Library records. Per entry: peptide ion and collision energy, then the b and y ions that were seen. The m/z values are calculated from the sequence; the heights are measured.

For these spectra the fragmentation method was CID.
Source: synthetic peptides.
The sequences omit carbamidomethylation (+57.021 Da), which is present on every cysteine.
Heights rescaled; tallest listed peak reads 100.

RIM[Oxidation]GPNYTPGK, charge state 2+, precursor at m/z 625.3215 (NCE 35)
204.134 5 y2+
270.192 1 b2+
283.153 8 y5++
286.155 1 b5++
301.187 70 y3+
340.174 1 y6++
402.235 7 y4+
417.211 3 y8++
417.228 3 b3+
424.708 3 b7++
474.249 1 b4+
475.232 4 b8++
490.729 1 y9++
523.758 1 b9++
547.271 1 y10++
552.269 2 b10++
565.298 3 y5+
571.302 7 b5+
679.341 1 y6+
685.345 5 b6+
776.394 1 y7+
833.415 2 y8+
848.408 11 b7+
949.456 100 b8+
980.451 1 y9+
1046.509 1 b9+
1093.535 1 y10+
1103.530 5 b10+

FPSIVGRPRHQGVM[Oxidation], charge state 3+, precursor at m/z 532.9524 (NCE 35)
166.053 8 y1+
245.128 17 b2+
265.122 2 y2+
294.134 1 y5++
322.143 1 y3+
332.160 3 b3+
372.185 1 y6++
379.221 1 b7++
420.711 1 y7++
450.202 6 y4+
505.798 23 b9++
527.272 14 y9++
544.313 1 b5+
574.328 4 b10++
576.806 29 y10++
587.261 1 y5+
601.334 2 b6+
633.348 27 y11++
638.357 2 b11++
666.868 3 b12++
676.864 100 y12++
716.402 35 b13++
725.391 46 y13++
743.362 1 y6+
757.436 1 b7+
840.414 1 y7+
854.488 5 b8+

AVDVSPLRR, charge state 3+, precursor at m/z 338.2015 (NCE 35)
166.114 1 y2++
171.113 60 b2+
175.119 1 y1+
222.656 1 y3++
271.182 1 y4++
286.140 7 b3+
331.220 1 y2+
385.208 1 b4+
421.746 100 y7++
444.304 1 y3+
471.280 15 y8++
472.240 7 b5+
541.357 1 y4+
569.293 1 b6+
628.389 1 y5+
727.457 1 y6+

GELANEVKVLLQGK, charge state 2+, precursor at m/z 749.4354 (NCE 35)
300.155 13 b3+
332.193 10 y3+
371.193 3 b4+
393.266 2 y7++
421.224 1 b8++
445.277 24 y4+
485.235 2 b5+
507.321 2 y9++
527.301 4 b10++
558.361 35 y5+
564.343 16 y10++
583.843 2 b11++
599.861 42 y11++
614.278 8 b6+
647.872 5 b12++
656.403 100 y12++
657.429 53 y6+
676.383 3 b13++
713.346 11 b7+
785.524 50 y7+
841.441 4 b8+
884.593 47 y8+
940.510 25 b9+
1013.635 24 y9+
1053.594 26 b10+
1127.678 39 y10+
1166.678 24 b11+
1198.715 16 y11+
1294.737 21 b12+
1311.799 3 y12+
1351.758 7 b13+

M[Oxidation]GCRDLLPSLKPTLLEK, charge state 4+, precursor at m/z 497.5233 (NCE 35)
147.113 1 y1+
195.123 1 y3++
205.064 1 b2+
261.102 1 b4++
276.155 1 y2+
302.189 1 y5++
314.539 1 y8+++
318.615 2 b5++
343.550 5 y9+++
350.716 5 y6++
365.095 1 b3+
375.157 7 b6++
375.901 61 y10+++
389.239 1 y3+
413.595 3 y11+++
414.763 2 y7++
431.699 34 b7++
451.290 1 y12+++
462.241 1 b12+++
471.305 3 y8++
480.225 9 b8++
495.923 1 b13+++
502.324 1 y4+
514.821 5 y9++
521.196 1 b4+
523.742 1 b9++
533.618 1 b14+++
541.666 2 y14+++
563.348 100 y10++
571.313 1 b15+++
580.284 1 b10++
595.010 3 y15+++
603.371 1 y5+
614.017 9 y16+++
614.327 9 b16+++
619.890 10 y11++
636.223 1 b5+
644.331 1 b11++
676.432 2 y12++
692.857 1 b12++
700.424 7 y6+
743.381 1 b13++
749.307 12 b6+
799.923 1 b14++
828.519 1 y7+
862.391 9 b7+
941.603 1 y8+
1028.635 1 y9+
1046.476 1 b9+
1125.688 1 y10+
1159.560 1 b10+

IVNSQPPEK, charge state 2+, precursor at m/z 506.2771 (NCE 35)
147.113 1 y1+
213.160 28 b2+
235.634 1 y4++
276.155 1 y2+
327.203 7 b3+
343.179 1 y6++
373.208 2 y3+
400.201 6 y7++
414.235 4 b4+
449.735 5 y8++
470.261 55 y4+
542.293 27 b5+
598.320 6 y5+
639.346 1 b6+
685.352 13 y6+
736.399 1 b7+
799.394 100 y7+
865.441 2 b8+
898.463 3 y8+

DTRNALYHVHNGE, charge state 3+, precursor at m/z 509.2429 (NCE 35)
148.060 10 y1+
187.095 7 b3++
205.082 11 y2+
217.082 1 b2+
244.117 24 b4++
278.130 2 y5++
279.635 13 b5++
319.125 17 y3+
336.177 13 b6++
346.659 43 y6++
373.183 3 b3+
417.709 14 b7++
428.191 40 y7++
456.184 36 y4+
484.733 3 y8++
486.238 92 b8++
487.226 15 b4+
520.251 3 y9++
535.773 35 b9++
555.252 48 y5+
558.263 51 b5+
577.273 3 y10++
604.302 93 b10++
655.323 5 y11++
661.323 63 b11++
671.347 77 b6+
689.834 100 b12++
692.311 55 y6+
705.847 1 y12++
834.410 46 b7+
855.374 24 y7+
968.458 1 y8+
971.469 3 b8+
1070.538 12 b9+

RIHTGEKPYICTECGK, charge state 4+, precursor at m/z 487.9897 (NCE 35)
147.113 2 y1+
170.105 1 b4+++
204.129 14 b3++
204.134 14 y2+
232.126 1 b6+++
247.107 1 y4++
254.653 12 b4++
270.192 8 b2+
274.824 1 b7+++
283.164 9 b5++
297.631 7 y5++
307.175 2 b8+++
347.685 6 b6++
361.530 8 b9+++
364.165 26 y3+
377.647 34 y6++
399.224 38 b10+++
407.251 57 b3+
411.733 6 b7++
419.199 2 y10+++
434.189 35 y7++
452.568 28 b11+++
462.213 8 y11+++
493.208 16 y4+
508.299 3 b4+
529.265 8 b13+++
541.791 17 b9++
560.589 6 y14+++
564.247 9 y9++
565.320 4 b5+
594.255 100 y5+
598.283 34 y15+++
598.333 34 b10++
601.615 3 b15+++
628.294 21 y10++
678.348 11 b11++
692.815 11 y11++
694.363 11 b6+
721.326 32 y12++
728.872 5 b12++
754.286 96 y6+
771.850 15 y13++
793.393 10 b13++
822.458 1 b7+
840.379 2 y14++
867.370 10 y7+
873.409 1 b14++
896.921 1 y15++
1030.433 2 y8+
1127.486 3 y9+
1255.581 1 y10+